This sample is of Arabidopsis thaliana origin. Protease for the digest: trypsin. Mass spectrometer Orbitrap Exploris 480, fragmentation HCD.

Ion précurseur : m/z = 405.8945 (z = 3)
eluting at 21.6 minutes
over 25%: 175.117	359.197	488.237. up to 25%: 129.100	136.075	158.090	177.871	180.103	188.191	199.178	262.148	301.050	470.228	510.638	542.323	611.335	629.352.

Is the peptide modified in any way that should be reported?
Nope.

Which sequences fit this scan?
KLSVGGSVEPSR [near certain, 99%]

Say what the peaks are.
158.090 -> y1-NH3, 175.117 -> y1, 180.103 -> y3^2, 262.148 -> y2, 359.197 -> y3, 470.228 -> y4-H2O, 488.237 -> y4, 542.323 -> b6, 629.352 -> b7

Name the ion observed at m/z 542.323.
What appears at m/z 542.323 is b6, namely the first 6 residues (KLSVGG), charge 1+.

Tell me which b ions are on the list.
b6 and b7.